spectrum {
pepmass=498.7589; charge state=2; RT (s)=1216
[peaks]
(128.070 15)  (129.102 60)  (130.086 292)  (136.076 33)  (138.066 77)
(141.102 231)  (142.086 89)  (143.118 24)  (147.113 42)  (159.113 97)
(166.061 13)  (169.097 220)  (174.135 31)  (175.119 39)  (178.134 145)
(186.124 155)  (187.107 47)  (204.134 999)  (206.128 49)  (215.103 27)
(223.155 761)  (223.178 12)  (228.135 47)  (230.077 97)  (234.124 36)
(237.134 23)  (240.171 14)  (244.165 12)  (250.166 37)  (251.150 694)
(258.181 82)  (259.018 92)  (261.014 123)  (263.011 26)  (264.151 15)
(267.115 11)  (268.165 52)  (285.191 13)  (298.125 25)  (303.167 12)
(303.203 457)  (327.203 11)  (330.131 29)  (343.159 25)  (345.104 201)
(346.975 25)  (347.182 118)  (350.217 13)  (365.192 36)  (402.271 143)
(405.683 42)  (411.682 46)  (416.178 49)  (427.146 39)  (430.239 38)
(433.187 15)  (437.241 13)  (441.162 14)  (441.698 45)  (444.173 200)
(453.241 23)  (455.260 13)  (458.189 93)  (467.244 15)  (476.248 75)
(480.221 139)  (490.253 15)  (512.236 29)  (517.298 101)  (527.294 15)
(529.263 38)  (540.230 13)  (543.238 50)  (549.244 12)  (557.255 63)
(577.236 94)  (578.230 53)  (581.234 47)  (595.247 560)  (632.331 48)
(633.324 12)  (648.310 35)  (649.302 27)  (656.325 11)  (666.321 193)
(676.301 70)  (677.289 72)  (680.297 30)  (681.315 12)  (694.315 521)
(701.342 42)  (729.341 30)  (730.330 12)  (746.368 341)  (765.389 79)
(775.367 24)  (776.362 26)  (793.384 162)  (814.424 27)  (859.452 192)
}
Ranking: no confident match
Measured neutral mass: 995.503 Da

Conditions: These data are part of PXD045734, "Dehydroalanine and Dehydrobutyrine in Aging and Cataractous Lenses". The origin of the sample is Homo sapiens. Experimental condition: material: lens fiber cells; extract: urea-insoluble fraction. The protease used was trypsin. MS2 spectra: HCD, acquired on Q Exactive.